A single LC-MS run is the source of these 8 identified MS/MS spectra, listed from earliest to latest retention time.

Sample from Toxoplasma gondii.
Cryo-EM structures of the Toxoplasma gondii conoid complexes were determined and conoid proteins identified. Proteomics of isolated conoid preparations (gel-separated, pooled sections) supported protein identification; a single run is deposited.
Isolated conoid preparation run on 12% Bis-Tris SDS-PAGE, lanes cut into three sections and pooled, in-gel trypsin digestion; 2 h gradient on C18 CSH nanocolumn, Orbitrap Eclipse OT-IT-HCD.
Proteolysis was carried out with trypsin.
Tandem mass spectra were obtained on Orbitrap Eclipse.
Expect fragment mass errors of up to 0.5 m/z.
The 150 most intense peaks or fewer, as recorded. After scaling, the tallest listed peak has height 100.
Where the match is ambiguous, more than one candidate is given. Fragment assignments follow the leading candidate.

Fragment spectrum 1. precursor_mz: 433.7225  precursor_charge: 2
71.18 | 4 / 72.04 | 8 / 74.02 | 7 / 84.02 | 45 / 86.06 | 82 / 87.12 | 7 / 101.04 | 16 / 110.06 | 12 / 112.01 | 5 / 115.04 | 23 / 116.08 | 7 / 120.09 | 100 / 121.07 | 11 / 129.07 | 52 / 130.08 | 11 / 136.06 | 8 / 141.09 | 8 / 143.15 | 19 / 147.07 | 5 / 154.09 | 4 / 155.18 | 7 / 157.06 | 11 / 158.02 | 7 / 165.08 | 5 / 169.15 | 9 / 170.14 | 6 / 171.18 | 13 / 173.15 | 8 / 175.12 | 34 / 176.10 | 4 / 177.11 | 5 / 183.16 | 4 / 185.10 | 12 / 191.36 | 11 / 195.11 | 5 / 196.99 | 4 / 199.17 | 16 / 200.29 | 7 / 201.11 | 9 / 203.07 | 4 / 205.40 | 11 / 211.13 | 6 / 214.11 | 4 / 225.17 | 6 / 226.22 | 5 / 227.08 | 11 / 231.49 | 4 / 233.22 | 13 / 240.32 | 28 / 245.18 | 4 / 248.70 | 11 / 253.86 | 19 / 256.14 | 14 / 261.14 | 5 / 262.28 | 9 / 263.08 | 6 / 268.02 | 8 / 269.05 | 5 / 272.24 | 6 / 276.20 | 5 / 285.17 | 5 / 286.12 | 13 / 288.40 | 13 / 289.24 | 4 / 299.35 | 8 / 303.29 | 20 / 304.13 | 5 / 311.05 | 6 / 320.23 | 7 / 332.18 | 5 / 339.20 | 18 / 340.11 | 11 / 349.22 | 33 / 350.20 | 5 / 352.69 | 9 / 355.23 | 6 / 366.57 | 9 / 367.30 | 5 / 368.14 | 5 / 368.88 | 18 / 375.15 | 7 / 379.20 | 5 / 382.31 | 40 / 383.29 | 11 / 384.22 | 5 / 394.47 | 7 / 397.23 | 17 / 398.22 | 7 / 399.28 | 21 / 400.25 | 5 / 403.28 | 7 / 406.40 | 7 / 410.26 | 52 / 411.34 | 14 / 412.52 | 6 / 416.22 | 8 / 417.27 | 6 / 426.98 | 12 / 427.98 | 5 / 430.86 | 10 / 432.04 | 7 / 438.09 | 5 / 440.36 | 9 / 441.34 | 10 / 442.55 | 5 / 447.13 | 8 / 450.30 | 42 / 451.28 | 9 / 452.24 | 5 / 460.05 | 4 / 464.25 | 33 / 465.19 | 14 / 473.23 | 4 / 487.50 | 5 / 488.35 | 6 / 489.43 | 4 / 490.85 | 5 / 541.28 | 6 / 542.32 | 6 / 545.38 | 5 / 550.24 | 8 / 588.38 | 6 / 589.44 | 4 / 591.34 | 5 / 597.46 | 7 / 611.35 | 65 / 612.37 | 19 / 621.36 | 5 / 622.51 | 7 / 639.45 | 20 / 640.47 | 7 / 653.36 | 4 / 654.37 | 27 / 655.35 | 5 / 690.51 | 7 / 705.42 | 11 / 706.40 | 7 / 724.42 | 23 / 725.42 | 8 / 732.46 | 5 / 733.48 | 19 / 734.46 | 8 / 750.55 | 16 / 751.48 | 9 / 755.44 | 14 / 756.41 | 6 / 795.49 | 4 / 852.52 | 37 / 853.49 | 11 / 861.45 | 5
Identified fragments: 86.06 immonium L/I, 115.04 a2, 120.09 immonium F, 143.15 b2, 175.12 y1, 245.18 y2-NH3, 256.14 b3, 262.28 y2, 332.18 y3-NH3, 349.22 y3, 350.20 y3 13C, 403.28 b4, 464.25 y4, 465.19 y4 13C, 611.35 y5, 612.37 y5 13C, 724.42 y6, 725.42 y6 13C, 795.49 y7
Peptide call: AALFDSSR, 0.99
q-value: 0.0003 | Protein's organism: Toxoplasma gondii

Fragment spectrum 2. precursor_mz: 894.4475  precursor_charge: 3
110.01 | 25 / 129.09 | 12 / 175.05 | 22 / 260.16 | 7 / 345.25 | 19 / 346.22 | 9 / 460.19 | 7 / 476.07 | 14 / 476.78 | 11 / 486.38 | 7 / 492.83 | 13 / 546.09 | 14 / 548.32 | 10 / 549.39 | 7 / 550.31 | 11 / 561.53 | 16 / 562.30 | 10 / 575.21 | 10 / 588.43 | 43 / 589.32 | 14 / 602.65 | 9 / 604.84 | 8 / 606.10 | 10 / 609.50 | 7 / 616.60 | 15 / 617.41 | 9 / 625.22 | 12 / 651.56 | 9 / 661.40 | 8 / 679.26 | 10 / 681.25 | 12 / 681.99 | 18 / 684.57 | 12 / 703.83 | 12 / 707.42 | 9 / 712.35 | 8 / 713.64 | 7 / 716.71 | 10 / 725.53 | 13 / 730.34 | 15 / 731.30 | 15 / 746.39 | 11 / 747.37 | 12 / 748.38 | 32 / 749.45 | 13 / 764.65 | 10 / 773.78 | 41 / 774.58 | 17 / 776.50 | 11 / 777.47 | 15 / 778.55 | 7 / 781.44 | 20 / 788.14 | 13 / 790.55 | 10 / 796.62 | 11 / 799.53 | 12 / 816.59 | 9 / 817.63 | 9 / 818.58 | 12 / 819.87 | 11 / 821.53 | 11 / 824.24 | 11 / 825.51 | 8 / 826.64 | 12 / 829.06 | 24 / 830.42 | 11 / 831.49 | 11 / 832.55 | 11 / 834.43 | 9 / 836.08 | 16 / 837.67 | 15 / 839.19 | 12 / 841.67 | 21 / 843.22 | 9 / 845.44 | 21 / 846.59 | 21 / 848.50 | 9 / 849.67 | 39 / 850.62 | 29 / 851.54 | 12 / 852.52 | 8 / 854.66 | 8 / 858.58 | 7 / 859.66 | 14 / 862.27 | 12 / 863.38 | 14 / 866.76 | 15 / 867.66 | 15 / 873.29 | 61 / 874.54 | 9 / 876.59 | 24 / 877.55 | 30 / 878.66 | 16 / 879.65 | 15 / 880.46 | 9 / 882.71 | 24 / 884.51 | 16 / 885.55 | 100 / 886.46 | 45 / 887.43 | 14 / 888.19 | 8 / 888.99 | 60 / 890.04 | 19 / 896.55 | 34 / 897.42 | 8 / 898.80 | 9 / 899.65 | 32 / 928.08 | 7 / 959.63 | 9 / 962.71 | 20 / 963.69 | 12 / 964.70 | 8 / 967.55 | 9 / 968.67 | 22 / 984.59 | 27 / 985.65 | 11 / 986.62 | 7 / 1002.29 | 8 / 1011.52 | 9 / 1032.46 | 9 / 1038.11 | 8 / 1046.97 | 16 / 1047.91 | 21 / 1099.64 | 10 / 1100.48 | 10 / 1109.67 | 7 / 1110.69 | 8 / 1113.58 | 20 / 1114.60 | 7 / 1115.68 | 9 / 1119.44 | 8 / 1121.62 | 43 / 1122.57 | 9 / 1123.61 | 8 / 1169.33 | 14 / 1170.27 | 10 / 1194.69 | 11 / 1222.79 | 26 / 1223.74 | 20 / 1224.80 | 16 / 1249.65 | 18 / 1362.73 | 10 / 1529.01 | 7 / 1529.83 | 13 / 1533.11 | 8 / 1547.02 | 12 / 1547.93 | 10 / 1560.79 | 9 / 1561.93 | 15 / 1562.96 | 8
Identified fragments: 345.25 b3, 476.07 b10++, 588.43 y6, 589.32 y6 13C, 748.38 y7, 749.45 y7 13C, 849.67 b17++, 866.76 y16++, 885.55 y8, 886.46 y8 13C, 967.55 y9-NH3 or b19++, 984.59 y9, 985.65 y9 13C, 1047.91 b20++, 1121.62 y10, 1122.57 y10 13C, 1169.33 y23++, 1222.79 b13, 1223.74 b13 13C, 1249.65 y11, 1362.73 y12
Peptide call: STRPPPSVGAASNPLQHVHC(+57.02)PSAASR, 0.99
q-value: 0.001 | Protein's organism: Toxoplasma gondii

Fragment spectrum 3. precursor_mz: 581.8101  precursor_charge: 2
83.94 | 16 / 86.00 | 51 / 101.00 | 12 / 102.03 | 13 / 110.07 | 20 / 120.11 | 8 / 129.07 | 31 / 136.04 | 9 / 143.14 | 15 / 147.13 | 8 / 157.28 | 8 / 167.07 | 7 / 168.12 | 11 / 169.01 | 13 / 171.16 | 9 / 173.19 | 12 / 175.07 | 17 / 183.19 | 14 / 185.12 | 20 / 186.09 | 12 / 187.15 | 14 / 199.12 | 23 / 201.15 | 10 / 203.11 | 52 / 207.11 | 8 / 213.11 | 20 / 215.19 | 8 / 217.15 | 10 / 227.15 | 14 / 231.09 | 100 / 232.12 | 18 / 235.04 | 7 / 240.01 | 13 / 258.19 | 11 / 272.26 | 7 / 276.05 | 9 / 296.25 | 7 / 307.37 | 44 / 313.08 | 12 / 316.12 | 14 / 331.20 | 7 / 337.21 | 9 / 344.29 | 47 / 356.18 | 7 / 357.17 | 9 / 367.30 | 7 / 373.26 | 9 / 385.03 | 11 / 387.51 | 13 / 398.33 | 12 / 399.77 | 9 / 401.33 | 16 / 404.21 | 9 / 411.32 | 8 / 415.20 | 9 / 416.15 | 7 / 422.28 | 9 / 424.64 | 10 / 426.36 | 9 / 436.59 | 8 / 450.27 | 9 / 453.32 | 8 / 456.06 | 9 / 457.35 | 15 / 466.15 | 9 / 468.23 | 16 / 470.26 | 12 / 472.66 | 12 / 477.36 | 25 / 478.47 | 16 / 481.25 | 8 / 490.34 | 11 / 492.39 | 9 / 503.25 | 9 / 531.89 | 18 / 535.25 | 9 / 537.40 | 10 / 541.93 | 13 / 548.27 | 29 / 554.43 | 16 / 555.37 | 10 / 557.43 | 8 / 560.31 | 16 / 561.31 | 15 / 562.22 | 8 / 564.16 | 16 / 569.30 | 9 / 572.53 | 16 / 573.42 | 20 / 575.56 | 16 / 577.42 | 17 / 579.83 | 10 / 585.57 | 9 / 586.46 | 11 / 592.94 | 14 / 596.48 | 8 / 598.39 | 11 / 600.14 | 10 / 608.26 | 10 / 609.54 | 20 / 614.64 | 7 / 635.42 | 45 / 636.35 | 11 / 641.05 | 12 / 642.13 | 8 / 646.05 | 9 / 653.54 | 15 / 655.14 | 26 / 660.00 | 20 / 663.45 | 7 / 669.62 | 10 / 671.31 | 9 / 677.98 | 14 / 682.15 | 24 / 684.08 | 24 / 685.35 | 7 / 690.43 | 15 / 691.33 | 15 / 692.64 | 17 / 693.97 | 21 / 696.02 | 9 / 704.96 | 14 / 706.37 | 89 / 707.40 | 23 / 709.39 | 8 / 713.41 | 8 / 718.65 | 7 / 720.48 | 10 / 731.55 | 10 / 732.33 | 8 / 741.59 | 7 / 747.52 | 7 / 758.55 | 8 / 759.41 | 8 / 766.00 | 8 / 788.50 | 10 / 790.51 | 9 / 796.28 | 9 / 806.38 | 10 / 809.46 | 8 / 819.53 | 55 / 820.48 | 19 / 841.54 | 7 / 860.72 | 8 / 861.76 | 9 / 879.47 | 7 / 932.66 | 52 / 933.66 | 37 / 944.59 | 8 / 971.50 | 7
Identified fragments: 86.00 immonium L/I, 147.13 y1, 203.11 a2, 213.11 b2-H2O, 231.09 b2, 307.37 y2, 344.29 b3, 457.35 b4, 477.36 y4, 635.42 y6, 636.35 y6 13C, 706.37 y7, 707.40 y7 13C, 819.53 y8, 820.48 y8 13C, 932.66 y9, 933.66 y9 13C
Peptide call: TELLASAGLC(+57.02)K, 0.99
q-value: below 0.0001 | Protein's organism: Toxoplasma gondii

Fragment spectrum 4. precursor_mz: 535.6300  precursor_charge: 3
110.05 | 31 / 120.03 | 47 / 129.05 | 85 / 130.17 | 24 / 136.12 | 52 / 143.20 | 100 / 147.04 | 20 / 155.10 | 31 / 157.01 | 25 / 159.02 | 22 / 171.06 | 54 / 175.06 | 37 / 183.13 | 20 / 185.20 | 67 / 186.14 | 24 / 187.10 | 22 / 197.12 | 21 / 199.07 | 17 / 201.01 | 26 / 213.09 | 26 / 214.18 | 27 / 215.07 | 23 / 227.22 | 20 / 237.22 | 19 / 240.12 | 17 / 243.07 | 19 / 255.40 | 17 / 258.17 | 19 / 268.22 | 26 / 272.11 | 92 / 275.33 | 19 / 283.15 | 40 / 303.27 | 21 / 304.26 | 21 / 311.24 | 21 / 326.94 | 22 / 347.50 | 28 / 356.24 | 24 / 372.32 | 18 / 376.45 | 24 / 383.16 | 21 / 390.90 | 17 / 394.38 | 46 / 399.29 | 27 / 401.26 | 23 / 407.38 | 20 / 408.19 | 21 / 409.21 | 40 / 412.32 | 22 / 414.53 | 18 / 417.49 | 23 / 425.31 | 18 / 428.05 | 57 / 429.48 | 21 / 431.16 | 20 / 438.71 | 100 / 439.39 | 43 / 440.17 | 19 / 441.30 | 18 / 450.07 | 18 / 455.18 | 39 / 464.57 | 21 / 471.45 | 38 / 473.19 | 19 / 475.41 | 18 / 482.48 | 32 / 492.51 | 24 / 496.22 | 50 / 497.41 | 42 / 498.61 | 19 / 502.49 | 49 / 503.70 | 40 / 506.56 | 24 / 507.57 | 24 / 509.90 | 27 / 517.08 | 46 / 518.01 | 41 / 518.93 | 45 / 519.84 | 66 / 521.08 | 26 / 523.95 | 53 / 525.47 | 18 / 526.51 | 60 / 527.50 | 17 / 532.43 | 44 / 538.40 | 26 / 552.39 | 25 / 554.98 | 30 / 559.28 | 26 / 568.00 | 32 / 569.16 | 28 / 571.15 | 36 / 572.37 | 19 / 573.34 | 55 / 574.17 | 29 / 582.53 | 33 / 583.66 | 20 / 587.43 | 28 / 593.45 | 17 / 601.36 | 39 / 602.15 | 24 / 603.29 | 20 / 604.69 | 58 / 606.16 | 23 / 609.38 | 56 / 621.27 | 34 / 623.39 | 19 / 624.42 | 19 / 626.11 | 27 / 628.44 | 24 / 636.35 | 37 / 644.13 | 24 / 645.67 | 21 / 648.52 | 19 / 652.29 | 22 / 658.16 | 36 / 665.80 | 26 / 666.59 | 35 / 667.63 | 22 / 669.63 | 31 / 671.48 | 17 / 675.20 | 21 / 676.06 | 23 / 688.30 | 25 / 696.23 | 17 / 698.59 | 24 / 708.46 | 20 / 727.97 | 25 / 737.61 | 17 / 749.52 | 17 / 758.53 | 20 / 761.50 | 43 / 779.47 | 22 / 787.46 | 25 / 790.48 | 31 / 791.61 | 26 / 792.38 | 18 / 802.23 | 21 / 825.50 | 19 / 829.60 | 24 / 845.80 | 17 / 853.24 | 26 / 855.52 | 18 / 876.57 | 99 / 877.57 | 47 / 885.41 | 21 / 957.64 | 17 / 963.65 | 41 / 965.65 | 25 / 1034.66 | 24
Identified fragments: 110.05 immonium H, 171.06 b2, 175.06 y1, 240.12 b3-H2O, 258.17 b3, 272.11 y2, 409.21 y3, 438.71 y8++, 482.48 y9++, 496.22 y4, 582.53 y11++, 609.38 y5, 779.47 y7, 876.57 y8, 877.57 y8 13C
Peptide call: AVSALEASPGILSHPR, 0.99
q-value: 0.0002 | Protein's organism: Toxoplasma gondii

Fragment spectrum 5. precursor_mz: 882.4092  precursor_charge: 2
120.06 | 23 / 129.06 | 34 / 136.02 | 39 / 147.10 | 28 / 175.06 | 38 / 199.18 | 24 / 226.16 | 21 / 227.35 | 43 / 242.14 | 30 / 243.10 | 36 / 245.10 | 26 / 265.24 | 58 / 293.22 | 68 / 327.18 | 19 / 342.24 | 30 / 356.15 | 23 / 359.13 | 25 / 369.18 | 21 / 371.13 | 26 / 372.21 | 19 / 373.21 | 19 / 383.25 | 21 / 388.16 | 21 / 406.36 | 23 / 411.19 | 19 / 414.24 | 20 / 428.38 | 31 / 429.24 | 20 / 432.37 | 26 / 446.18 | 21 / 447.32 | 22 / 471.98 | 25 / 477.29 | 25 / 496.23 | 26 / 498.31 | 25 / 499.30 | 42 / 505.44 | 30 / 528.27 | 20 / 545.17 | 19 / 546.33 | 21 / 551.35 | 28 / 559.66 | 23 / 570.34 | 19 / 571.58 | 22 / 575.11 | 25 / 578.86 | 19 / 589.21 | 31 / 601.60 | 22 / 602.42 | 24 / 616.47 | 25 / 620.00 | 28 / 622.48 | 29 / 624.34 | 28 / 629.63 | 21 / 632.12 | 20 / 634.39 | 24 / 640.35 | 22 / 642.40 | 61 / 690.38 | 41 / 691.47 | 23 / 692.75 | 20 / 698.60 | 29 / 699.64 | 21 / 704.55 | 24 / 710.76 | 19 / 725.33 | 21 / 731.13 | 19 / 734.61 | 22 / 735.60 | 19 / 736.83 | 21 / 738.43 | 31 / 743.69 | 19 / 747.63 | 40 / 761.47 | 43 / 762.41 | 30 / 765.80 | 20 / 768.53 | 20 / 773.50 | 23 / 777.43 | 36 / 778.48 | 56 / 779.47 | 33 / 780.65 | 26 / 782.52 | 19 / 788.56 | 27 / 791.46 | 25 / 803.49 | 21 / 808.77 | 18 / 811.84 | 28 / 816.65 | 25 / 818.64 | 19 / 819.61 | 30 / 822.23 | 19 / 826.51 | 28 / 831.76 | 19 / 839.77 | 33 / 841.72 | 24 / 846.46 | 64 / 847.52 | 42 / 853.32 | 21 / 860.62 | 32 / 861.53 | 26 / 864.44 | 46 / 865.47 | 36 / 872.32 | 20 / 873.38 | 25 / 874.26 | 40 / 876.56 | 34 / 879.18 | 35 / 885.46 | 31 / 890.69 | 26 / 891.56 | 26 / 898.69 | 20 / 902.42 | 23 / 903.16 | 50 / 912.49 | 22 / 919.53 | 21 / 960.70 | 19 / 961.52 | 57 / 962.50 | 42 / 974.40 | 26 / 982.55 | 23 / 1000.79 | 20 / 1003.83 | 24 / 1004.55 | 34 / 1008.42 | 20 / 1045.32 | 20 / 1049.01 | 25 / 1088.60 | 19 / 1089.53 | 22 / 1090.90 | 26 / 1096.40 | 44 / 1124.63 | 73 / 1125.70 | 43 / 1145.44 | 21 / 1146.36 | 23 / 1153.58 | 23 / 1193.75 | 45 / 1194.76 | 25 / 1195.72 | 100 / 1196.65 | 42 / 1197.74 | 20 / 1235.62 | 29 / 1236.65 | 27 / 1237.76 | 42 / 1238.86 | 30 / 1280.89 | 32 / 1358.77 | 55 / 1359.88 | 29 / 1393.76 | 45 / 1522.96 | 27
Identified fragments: 136.02 immonium Y, 175.06 y1, 265.24 a2, 293.22 b2, 406.36 b3, 446.18 y4, 551.35 b4-H2O, 622.48 b5-H2O, 640.35 b5, 803.49 b6, 846.46 y8, 847.52 y8 13C, 961.52 y9, 962.50 y9 13C, 1088.60 b9, 1124.63 y10, 1125.70 y10 13C, 1195.72 y11, 1196.65 y11 13C, 1358.77 y12, 1359.88 y12 13C
Peptide call: EYLYAYDGLTESPSR, 0.99
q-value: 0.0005 | Protein's organism: Toxoplasma gondii

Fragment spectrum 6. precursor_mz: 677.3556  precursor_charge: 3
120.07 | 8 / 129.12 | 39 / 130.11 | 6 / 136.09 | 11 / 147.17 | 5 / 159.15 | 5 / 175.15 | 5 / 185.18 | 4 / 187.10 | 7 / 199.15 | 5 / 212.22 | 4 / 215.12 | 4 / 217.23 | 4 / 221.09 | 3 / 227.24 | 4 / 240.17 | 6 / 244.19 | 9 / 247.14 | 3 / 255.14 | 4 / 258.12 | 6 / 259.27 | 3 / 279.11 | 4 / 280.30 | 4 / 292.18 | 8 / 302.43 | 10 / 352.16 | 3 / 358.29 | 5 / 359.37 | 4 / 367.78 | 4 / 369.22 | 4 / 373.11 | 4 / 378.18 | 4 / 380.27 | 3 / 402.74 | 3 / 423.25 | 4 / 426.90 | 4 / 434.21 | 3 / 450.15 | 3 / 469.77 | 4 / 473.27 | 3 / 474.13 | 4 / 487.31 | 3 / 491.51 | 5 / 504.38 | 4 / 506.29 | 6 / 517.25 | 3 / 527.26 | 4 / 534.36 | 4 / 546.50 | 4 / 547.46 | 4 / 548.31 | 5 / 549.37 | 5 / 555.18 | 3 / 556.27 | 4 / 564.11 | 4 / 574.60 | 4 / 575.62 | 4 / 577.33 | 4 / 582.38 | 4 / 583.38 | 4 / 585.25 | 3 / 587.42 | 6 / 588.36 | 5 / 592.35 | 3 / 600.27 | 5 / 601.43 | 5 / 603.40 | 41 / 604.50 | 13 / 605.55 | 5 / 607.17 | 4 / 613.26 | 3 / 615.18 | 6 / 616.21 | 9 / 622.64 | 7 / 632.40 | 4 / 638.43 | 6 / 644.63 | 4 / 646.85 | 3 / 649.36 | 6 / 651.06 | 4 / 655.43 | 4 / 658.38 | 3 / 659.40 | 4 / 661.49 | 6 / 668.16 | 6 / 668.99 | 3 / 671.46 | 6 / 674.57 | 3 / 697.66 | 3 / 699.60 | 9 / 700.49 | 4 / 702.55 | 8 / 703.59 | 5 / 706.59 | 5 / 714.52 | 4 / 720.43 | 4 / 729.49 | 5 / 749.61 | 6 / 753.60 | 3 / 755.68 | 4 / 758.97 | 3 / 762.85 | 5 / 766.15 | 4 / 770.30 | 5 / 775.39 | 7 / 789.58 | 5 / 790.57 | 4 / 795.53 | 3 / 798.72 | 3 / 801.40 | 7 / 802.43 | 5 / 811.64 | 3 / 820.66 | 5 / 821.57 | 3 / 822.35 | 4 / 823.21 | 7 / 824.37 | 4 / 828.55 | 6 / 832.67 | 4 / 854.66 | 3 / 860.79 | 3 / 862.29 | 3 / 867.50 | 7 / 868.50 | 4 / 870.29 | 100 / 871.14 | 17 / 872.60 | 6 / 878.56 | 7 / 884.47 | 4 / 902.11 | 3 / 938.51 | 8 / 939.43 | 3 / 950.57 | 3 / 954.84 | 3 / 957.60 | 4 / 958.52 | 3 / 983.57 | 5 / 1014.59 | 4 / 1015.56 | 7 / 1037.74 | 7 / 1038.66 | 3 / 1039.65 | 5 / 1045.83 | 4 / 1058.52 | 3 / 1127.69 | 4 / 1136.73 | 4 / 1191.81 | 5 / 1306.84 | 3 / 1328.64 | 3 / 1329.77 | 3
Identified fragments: 120.07 immonium F, 136.09 immonium Y, 175.15 y1, 292.18 b2, 302.43 y5++, 506.29 y4, 603.40 y5, 604.50 y5 13C, 702.55 y6, 703.59 y6 13C, 870.29 y16++, 872.60 y8, 1328.64 b12, 1329.77 b12 13C
Peptide call: YKPPTHDFGDAVVPFIAR, 0.99
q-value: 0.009 | Protein's organism: Toxoplasma gondii

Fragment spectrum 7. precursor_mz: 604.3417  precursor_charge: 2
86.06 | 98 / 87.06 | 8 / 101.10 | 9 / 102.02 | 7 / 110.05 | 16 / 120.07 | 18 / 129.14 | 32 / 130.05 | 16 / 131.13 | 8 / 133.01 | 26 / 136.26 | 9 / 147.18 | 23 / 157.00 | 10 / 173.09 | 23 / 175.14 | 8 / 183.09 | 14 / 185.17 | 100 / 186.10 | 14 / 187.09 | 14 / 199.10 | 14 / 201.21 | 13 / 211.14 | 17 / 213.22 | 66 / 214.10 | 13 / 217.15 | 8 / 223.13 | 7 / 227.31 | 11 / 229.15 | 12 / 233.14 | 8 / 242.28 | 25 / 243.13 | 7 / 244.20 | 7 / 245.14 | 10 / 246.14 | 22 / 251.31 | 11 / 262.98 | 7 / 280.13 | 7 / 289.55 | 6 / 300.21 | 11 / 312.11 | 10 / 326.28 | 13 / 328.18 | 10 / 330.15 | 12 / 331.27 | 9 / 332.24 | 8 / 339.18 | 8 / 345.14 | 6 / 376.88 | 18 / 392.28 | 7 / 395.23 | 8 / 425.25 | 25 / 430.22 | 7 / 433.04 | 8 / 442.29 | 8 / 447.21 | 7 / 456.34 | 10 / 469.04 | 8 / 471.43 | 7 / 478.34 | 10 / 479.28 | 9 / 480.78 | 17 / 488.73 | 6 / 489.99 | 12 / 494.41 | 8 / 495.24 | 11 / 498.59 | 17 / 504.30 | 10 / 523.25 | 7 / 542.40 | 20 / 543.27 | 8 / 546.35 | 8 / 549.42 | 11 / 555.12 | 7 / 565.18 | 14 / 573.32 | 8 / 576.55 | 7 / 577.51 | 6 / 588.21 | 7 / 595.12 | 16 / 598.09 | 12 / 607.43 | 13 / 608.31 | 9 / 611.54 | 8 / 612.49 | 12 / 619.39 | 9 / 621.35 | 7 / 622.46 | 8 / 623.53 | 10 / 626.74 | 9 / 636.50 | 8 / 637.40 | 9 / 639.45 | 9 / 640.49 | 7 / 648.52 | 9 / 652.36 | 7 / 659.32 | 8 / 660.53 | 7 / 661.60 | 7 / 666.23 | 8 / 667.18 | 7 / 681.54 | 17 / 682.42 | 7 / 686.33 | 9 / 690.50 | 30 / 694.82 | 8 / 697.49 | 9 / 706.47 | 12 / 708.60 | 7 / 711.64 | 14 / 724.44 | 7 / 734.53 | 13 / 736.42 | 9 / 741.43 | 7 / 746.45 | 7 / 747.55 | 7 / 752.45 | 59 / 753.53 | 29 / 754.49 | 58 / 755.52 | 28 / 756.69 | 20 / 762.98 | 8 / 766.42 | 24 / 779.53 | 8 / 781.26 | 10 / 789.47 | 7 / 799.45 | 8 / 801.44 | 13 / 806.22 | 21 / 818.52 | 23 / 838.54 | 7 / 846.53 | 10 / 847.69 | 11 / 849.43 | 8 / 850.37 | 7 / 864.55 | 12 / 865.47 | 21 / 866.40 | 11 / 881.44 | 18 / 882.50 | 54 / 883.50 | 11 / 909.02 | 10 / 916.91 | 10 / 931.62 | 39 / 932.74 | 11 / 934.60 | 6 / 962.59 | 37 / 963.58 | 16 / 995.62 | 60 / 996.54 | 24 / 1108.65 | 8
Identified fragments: 86.06 immonium L/I, 120.07 immonium F, 129.14 y1-H2O, 147.18 y1, 185.17 a2, 213.22 b2, 242.28 y2-H2O, 326.28 b3, 331.27 y3, 478.34 y4, 607.43 y5, 736.42 y6-H2O, 754.49 y6, 755.52 y6 13C, 865.47 y7-NH3, 866.40 y7-NH3 13C, 882.50 y7, 883.50 y7 13C, 995.62 y8, 996.54 y8 13C, 1108.65 y9
Peptide call: VLLQFEM(+15.99)ALK, 0.99
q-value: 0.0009 | Protein's organism: Toxoplasma gondii

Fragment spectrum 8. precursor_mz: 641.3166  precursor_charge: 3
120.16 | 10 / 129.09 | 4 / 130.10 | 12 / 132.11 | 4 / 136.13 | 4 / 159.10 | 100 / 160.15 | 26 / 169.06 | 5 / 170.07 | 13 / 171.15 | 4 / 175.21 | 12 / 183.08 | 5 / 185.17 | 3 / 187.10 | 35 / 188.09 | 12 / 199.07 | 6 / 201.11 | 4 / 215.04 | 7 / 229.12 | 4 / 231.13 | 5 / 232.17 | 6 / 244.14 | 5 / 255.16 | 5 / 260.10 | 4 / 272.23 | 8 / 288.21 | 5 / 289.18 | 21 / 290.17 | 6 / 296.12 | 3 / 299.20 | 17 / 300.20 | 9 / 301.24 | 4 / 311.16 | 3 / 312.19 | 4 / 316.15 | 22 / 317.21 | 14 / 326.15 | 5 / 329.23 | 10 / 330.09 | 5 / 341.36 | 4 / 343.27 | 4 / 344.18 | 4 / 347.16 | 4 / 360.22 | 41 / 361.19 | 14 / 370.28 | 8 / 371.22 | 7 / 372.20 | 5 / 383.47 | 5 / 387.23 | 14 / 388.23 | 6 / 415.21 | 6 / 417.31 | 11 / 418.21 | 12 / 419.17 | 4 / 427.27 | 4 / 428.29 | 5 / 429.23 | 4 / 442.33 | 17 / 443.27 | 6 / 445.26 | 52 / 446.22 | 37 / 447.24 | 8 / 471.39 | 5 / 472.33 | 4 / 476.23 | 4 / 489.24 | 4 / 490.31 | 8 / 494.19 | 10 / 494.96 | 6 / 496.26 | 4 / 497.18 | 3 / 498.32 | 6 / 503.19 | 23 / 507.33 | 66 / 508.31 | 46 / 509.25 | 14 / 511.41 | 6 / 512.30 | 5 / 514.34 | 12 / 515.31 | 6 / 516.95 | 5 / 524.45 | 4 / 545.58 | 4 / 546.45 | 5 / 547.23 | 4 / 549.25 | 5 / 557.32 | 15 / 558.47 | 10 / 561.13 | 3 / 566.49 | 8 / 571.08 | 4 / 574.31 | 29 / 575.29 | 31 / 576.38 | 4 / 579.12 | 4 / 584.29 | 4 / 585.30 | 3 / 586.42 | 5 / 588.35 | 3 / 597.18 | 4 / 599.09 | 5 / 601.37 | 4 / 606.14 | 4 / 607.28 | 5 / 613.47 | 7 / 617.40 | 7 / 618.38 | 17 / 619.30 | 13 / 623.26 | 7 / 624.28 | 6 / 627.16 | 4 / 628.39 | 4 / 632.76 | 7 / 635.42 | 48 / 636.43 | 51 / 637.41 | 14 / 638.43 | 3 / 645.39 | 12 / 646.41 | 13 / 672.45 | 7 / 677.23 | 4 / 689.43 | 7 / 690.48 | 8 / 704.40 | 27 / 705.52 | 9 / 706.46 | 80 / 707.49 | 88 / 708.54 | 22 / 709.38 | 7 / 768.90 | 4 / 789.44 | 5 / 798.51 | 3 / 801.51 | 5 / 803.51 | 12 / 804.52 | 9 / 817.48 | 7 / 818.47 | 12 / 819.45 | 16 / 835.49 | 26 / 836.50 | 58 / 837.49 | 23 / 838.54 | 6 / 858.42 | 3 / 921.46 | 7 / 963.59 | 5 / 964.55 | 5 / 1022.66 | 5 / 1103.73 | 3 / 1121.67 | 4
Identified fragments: 120.16 immonium F, 175.21 y1, 187.10 a2, 215.04 b2, 272.23 y2, 329.23 y3, 442.33 y4, 514.34 b5, 557.32 y5, 635.42 p-H2O+++, 704.40 y6, 705.52 y6 13C, 801.51 b8, 803.51 y7, 858.42 b9, 963.59 y8, 1121.67 y10
Peptide call: VDLDAVSTGTC(+57.02)VFDLGPR, 0.90
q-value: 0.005 | Protein's organism: Toxoplasma gondii